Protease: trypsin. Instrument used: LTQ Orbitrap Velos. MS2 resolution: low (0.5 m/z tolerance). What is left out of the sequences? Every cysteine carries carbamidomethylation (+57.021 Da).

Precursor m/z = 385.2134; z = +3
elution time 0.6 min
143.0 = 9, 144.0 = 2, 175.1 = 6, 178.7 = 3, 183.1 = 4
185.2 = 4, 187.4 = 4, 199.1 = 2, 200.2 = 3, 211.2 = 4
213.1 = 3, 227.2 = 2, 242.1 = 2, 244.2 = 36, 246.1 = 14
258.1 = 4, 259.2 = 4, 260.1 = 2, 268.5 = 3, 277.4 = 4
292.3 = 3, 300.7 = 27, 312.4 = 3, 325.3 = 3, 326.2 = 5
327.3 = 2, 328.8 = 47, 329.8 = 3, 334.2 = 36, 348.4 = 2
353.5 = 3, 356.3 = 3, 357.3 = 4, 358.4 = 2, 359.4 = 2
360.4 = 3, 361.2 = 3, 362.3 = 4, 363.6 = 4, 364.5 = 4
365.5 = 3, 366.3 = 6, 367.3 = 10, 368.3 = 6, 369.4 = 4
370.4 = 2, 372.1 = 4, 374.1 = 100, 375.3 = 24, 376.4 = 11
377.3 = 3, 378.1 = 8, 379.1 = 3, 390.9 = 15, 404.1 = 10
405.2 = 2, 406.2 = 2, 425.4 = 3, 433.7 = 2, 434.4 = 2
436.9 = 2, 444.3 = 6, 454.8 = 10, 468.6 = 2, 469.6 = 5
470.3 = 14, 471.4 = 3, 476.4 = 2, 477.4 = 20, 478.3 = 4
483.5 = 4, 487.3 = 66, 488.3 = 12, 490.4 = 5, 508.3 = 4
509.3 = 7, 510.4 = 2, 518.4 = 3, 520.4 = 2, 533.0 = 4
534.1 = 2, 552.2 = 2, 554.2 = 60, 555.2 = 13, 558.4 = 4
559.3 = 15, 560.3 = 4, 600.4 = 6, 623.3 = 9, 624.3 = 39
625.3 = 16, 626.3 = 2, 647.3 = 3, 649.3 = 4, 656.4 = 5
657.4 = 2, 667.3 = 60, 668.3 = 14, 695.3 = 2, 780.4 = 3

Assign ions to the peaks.
y1	175.1
y4++	244.2
y2	246.1
y5++	300.7
b6++	334.2
y3	374.1
b7++	390.9
b8++	454.8
y4	487.3
y4 M+1	488.3
b5	554.2
b5 M+1	555.2
y5	600.4
b6	667.3
b6 M+1	668.3
b7	780.4

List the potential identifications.
HLSSEIIQAR
Reliability: 99%

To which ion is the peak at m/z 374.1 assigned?
m/z 374.1 is due to y3, that is, the last 3 residues (QAR), charge 1+.

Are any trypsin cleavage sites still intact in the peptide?
Missed cleavages: none.

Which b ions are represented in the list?
b5, b6, b7 and b8.